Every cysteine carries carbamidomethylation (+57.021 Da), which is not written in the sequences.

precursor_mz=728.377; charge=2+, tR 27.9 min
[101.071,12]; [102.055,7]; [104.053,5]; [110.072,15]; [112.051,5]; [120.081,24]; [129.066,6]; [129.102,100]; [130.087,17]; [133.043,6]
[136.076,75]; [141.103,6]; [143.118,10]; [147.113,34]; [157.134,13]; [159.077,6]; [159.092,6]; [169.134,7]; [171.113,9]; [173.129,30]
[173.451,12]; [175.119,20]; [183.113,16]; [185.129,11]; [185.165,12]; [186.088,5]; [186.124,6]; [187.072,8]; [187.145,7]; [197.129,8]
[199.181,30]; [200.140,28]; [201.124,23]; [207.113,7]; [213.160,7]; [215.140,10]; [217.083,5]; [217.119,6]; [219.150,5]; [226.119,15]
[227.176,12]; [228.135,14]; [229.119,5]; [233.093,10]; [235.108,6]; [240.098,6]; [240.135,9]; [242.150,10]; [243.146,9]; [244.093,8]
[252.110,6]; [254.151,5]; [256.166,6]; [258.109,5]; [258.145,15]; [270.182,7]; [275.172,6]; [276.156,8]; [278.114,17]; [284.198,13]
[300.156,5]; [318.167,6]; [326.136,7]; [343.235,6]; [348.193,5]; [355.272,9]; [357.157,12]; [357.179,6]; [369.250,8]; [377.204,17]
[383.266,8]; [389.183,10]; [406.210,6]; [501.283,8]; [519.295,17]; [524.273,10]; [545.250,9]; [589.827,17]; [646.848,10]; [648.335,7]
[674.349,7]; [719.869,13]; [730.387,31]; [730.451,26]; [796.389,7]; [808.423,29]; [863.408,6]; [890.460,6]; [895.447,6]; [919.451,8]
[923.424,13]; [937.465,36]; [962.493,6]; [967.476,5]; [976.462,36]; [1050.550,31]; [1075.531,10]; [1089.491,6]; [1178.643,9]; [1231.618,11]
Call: YNKLEGNLFTEK - confident
Mods: none | Elemental formula: C66H102N16O21 | Theoretical neutral mass: 1454.7405 Da | Matched intensity: 41% | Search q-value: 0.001 | Precursor neutral mass: 1454.739 Da | Peptide ends: one end was not made by the enzyme
Annotated peaks:
102.055	Imm-E
120.081	Imm-F
129.102	y1-H2O
130.087	y1-NH3
136.076	Imm-Y
147.113	y1
258.145	y2-H2O
276.156	y2
278.114	b2
300.156	internal LEG
377.204	y3
389.183	b3-NH3
406.210	b3
501.283	b4-H2O
519.295	b4
524.273	y4
589.827	y10^2
646.848	y11^2
648.335	b5
719.869	precursor-NH3^2
808.423	y7
919.451	y8-H2O
937.465	y8
1050.550	y9
1178.643	y10

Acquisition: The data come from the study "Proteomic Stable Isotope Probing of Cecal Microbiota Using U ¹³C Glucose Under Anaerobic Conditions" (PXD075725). Sample details: organism: mouse cecal microbiota; treatment: 100% U-13C glucose labelling; medium: deoxygenated M9 medium with 0.3 g/L sodium thioglycolate; setting: anaerobic incubation. Proteins were proteolysed with trypsin. MS instrument: Orbitrap Fusion Lumos | fragmentation: HCD.